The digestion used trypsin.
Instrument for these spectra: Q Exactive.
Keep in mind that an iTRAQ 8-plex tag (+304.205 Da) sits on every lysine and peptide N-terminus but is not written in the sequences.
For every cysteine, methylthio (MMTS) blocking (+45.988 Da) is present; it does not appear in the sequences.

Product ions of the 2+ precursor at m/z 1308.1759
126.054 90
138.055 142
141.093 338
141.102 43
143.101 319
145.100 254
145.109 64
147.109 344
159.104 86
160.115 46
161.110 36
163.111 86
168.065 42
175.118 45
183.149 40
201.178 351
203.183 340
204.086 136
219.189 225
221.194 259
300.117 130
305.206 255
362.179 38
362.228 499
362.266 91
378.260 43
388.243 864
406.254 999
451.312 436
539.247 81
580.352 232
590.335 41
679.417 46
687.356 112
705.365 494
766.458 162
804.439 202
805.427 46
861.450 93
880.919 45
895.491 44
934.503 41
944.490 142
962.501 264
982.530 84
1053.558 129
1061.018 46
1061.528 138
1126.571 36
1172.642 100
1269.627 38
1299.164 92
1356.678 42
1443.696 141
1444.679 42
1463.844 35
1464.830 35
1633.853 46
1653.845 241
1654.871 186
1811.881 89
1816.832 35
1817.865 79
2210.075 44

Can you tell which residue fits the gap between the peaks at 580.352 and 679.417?
The distance between the peaks is 99.065, which fits the residue mass of valine (V), 99.068.

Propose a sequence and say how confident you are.
TPSDVGTPISSSEASESVEK
Estimated probability: 99%

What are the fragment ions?
int. PSD 300.117
a1 378.260
b1 406.254
y1 451.312
y2 580.352
b3 590.335
y3 679.417
b4-H2O 687.356
b4 705.365
y4 766.458
b5 804.439
b6 861.450
y5 895.491
a7 934.503
b7-H2O 944.490
b7 962.501
y6 982.530
y7 1053.558
b9 1172.642
y9 1269.627
p-H2O^2 1299.164
y10 1356.678
y11 1443.696
b14 1633.853
y13 1653.845
y15 1811.881
y19 2210.075

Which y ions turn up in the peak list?
y1, y2, y3, y4, y5, y6, y7, y9, y10, y11, y13, y15 and y19.

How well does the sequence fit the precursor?
Calculation gives m/z 1308.1790, hence an error of -2.4 ppm.

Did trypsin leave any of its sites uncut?
It has none.